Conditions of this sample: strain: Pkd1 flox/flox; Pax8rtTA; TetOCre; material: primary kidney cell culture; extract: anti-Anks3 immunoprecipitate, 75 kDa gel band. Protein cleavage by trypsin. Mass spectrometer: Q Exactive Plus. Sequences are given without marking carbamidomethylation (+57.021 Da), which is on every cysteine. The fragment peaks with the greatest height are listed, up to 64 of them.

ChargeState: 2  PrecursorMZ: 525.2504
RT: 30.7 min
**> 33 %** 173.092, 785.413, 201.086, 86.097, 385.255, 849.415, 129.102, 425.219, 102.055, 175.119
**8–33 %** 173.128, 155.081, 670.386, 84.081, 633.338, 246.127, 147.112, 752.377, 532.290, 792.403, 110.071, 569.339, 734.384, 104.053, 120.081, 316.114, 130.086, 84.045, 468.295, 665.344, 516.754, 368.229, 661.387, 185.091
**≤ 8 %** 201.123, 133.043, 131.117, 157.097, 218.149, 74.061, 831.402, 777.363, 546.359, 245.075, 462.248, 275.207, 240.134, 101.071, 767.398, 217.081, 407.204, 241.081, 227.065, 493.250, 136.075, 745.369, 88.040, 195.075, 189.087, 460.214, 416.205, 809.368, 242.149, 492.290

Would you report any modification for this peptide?
Yes, modified as follows: oxidation on M6.

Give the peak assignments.
175.119 = y1 +R, 385.255 = y3 +PI, 532.290 = y4 +M(+15.99), 633.338 = y5 +T, 734.384 = y6 +T, 849.415 = y7 +D, 201.086 = b2 +AE, 316.114 = b3 +D, 368.229 = y3-17, 468.295 = y4-64, 569.339 = y5-64, 670.386 = y6-64, 785.413 = y7-64, 831.402 = y7-18, 416.205 = y7-18^2, 173.092 = a2, 493.250 = parent-64^2, 189.087 = internal DT-28, 217.081 = internal DT, 227.065 = internal ED-18, 245.075 = internal ED, 74.061 = immonium T, 84.045 = immonium E-18, 86.097 = immonium L/I, 88.040 = immonium D, 102.055 = immonium E, 104.053 = immonium M

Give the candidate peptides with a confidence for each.
AEDTTM(+15.99)PIR
Match confidence: 99%

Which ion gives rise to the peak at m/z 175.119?
m/z 175.119 corresponds to y1, i.e. the last residue (R), charge 1+.

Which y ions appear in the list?
y1, y3, y4, y5, y6 and y7.

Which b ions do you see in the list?
b2 and b3.